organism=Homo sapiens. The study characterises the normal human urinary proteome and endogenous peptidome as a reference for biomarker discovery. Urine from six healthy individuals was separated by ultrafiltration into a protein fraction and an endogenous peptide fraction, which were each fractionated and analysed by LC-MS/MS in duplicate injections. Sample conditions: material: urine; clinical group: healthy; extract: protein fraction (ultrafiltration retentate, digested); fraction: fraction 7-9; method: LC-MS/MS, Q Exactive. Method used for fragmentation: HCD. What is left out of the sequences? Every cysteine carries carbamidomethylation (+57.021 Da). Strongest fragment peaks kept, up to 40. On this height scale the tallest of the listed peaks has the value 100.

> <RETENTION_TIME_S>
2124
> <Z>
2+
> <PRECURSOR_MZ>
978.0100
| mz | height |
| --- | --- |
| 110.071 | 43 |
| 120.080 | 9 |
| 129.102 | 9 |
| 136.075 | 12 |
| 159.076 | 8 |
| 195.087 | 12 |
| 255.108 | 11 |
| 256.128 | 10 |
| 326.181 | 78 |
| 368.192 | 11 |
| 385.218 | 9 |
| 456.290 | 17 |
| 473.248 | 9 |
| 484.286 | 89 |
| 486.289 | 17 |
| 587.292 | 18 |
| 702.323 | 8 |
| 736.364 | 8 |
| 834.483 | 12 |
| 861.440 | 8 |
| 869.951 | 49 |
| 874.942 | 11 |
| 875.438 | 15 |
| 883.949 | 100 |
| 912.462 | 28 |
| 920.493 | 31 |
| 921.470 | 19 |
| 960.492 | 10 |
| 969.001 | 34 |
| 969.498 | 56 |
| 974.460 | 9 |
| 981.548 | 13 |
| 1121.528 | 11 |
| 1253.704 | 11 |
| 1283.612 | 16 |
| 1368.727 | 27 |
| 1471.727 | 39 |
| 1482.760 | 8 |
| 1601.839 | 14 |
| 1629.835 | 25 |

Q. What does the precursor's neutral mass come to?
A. 1954.005 Da, from (m/z − 1.00728) × 2.

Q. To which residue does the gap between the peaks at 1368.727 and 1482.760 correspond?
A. Observed 114.033, residue mass 114.043, matched to asparagine (N).

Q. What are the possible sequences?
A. DRLVPGPVFGSKDNFHGL
Est. probability: 99%
Alternative assignments: none in contention

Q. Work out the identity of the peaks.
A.
imm H: 110.071
imm F: 120.080
HG internal: 195.087
b2-NH3: 255.108
y3: 326.181
b3-NH3: 368.192
b3: 385.218
a4: 456.290
y4: 473.248
b4: 484.286
y5: 587.292
y6: 702.323
y14^2+: 736.364
b8: 834.483
b16-H2O^2+: 874.942
b16-NH3^2+: 875.438
b16^2+: 883.949
b17^2+: 912.462
y17^2+: 920.493
precursor-H2O^2+: 969.001
precursor-NH3^2+: 969.498
y9: 974.460
b9: 981.548
y10: 1121.528
b12: 1253.704
b13: 1368.727
y14: 1471.727
b14: 1482.760
a15: 1601.839
b15: 1629.835

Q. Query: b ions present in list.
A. b3, b4, b8, b9, b12, b13, b14, b15, b16 and b17.

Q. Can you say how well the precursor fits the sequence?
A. The calculated m/z is 978.0103, so the error is -0.3 ppm.

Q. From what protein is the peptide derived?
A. Vesicular integral-membrane protein VIP36 (LMAN2, Q12907), residues 140 to 157.

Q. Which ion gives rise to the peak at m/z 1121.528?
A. At m/z 1121.528: y10, corresponding to the last 10 residues (FGSKDNFHGL), charge 1+.